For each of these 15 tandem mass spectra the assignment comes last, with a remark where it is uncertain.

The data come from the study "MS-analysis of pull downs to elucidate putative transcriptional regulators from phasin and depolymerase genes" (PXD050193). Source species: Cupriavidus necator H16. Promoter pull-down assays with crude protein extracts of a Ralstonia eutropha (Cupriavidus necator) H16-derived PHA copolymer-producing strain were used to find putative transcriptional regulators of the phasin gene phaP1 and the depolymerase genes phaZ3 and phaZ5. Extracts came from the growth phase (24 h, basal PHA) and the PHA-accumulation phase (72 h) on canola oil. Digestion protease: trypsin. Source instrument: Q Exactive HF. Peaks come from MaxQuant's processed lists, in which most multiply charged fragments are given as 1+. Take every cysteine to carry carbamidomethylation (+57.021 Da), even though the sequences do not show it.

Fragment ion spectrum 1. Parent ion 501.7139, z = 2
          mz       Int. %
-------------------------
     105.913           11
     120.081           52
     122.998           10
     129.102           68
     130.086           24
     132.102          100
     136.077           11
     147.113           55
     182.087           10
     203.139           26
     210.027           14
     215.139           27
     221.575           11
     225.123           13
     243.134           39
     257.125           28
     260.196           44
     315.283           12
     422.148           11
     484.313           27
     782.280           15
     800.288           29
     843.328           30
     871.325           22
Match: no reliable match

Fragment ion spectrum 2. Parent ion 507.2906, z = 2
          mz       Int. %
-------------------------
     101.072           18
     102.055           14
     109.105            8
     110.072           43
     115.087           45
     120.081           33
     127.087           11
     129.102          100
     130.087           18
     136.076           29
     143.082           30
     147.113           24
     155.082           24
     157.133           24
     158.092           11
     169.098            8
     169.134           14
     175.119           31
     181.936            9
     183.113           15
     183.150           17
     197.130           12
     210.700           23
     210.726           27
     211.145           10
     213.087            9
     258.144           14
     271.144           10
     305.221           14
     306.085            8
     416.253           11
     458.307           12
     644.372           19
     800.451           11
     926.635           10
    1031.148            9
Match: AAAGVGEGLIR, probability 90%
Intensity explained: 25%
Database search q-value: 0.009
Order not shown by the fragments: G6-E7, G8-I10
Peak labels: 102.055 -> E immonium, 115.087 -> a2, 143.082 -> b2, 158.092 -> y1-NH3, 175.119 -> y1, 271.144 -> b4, 458.307 -> y4, 644.372 -> y6, 800.451 -> y8

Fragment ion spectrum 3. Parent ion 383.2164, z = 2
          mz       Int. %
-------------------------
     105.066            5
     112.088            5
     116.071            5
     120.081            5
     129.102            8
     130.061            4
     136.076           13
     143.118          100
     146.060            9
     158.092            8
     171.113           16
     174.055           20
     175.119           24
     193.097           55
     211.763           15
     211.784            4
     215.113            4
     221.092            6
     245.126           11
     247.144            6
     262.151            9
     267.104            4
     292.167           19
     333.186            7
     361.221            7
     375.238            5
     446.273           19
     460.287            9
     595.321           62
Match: AVGYLSR, probability 55%; or anything else, probability 45%
Peak labels: 112.088 -> R-NH3 immonium, 136.076 -> Y immonium, 143.118 -> a2, 158.092 -> y1-NH3, 171.113 -> b2, 175.119 -> y1, 193.097 -> int GY-CO, 221.092 -> int GY, 245.126 -> y2-NH3, 262.151 -> y2, 375.238 -> y3, 595.321 -> y5

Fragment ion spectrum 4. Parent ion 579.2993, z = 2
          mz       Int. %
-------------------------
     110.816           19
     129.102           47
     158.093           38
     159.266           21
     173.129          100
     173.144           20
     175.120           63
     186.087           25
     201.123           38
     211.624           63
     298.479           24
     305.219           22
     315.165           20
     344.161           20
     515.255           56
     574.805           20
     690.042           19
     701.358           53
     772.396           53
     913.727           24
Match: none found

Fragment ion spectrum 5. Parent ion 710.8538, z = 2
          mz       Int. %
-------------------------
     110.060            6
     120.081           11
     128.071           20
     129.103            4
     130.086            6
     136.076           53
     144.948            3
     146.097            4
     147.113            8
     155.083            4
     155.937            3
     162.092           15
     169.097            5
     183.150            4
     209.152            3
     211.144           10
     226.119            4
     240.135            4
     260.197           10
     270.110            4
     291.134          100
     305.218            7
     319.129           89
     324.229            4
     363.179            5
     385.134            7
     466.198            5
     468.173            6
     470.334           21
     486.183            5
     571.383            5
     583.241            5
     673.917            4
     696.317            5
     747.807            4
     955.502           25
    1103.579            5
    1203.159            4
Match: no peptide assigned

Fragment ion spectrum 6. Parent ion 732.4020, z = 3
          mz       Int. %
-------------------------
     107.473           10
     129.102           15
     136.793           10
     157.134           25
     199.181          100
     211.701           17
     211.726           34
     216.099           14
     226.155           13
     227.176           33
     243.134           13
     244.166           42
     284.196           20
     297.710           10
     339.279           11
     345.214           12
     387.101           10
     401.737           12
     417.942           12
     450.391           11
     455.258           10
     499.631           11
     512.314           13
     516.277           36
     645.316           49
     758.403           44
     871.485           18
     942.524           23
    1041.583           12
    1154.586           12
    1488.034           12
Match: none found

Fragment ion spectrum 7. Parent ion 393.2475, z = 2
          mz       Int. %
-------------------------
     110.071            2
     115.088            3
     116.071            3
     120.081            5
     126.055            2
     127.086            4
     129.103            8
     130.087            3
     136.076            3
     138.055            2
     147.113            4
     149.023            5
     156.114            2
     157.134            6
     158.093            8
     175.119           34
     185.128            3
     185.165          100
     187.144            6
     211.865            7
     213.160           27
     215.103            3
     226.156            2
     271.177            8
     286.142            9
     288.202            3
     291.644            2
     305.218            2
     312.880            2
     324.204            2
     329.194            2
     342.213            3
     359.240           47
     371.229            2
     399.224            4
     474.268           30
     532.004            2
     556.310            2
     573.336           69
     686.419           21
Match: VLVDAIR, probability 50%; or VIVDAIR, probability 50%
Peak labels for the leading candidate: 157.134 -> int AI-CO, 158.093 -> y1-NH3, 175.119 -> y1, 185.128 -> int AI, 185.165 -> a2, 213.160 -> b2, 215.103 -> int VD, 271.177 -> y2-NH3, 286.142 -> int VDA, 288.202 -> y2, 342.213 -> y3-NH3, 359.240 -> y3, 399.224 -> int LVDA, 474.268 -> y4, 556.310 -> y5-NH3, 573.336 -> y5, 686.419 -> y6

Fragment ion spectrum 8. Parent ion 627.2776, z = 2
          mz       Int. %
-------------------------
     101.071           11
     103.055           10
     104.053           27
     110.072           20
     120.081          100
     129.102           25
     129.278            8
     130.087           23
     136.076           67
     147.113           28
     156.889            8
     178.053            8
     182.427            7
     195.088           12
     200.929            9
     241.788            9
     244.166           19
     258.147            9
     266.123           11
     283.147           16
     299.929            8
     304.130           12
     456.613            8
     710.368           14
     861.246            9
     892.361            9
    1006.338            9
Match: unknown

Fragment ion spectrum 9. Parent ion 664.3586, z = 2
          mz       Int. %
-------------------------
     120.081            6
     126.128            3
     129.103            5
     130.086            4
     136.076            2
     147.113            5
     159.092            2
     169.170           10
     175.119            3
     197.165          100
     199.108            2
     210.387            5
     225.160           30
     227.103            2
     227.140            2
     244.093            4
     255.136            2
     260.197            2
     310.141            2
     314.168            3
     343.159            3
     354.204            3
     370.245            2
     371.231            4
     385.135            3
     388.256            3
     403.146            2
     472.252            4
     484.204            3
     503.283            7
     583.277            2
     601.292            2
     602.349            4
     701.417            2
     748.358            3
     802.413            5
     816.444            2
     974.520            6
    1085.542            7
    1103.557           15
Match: unknown

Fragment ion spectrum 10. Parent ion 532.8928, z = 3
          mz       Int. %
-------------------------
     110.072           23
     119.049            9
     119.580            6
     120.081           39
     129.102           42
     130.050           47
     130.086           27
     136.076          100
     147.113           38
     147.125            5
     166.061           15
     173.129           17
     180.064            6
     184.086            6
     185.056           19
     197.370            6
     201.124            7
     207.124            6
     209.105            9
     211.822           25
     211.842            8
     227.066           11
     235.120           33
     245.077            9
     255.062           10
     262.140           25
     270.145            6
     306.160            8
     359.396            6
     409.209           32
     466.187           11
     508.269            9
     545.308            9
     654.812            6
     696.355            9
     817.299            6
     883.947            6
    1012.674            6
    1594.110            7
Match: no reliable match

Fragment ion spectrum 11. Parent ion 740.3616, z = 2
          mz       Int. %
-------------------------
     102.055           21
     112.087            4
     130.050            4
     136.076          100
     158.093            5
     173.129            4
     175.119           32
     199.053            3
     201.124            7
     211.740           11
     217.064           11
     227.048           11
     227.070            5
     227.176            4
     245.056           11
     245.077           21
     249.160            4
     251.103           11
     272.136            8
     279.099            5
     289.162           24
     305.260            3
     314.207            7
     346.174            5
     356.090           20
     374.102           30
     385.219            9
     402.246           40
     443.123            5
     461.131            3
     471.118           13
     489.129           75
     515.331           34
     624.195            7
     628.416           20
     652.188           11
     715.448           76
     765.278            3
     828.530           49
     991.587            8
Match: unassigned

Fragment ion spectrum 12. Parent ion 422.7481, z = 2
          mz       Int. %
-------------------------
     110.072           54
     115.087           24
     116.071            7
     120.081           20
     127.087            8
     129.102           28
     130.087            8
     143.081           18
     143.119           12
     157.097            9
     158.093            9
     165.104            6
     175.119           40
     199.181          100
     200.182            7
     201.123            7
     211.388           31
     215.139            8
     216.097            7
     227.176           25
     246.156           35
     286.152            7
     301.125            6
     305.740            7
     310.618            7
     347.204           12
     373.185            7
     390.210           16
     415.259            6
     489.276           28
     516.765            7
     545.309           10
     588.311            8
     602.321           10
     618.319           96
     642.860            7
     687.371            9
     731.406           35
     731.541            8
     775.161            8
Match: ILEVSQR, probability 90%
Intensity explained: 50%
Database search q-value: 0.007
Order not shown by the fragments: S5-Q6
Peak labels: 158.093 -> y1-NH3, 175.119 -> y1, 199.181 -> a2, 200.182 -> a2 isotope, 216.097 -> int SQ, 227.176 -> b2, 286.152 -> y2-NH3, 373.185 -> y3-NH3, 390.210 -> y3, 489.276 -> y4, 618.319 -> y5, 731.406 -> y6

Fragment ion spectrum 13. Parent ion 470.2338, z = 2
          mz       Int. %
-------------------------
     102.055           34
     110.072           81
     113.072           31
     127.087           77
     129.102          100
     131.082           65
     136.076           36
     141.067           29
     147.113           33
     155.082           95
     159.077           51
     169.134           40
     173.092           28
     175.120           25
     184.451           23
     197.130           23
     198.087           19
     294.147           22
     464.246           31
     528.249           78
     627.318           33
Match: ASGPVSFM(+15.99)K, probability 90%
Intensity explained: 45%
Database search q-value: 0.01
Order not shown by the fragments: A1-S2, G3-P4, S6-F7
Peak labels: 129.102 -> y1-H2O, 131.082 -> a2, 141.067 -> b2-H2O, 147.113 -> y1, 159.077 -> b2, 198.087 -> b3-H2O, 294.147 -> y2, 528.249 -> y4, 627.318 -> y5

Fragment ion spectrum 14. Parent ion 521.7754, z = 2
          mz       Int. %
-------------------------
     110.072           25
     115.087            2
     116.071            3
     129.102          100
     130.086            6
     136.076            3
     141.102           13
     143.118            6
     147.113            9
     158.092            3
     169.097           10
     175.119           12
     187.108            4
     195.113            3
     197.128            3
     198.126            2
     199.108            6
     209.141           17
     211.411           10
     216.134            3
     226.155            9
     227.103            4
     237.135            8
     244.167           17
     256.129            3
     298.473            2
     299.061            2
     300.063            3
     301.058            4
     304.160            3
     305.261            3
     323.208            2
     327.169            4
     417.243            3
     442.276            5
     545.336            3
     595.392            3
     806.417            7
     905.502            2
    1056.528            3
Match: not identified

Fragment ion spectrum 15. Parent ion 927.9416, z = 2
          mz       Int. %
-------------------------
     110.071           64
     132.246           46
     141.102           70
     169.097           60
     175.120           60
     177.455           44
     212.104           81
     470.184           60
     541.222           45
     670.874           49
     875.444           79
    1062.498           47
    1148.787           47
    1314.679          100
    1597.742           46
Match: APDEQPDNLPFWQAAR, probability 90%
Intensity explained: 46%
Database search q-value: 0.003
Order not shown by the fragments: A1-P2, D3-Q5, P6-L9, P10-A15
Peak labels: 141.102 -> a2, 169.097 -> b2, 175.120 -> y1, 541.222 -> b5, 875.444 -> y7, 1314.679 -> y11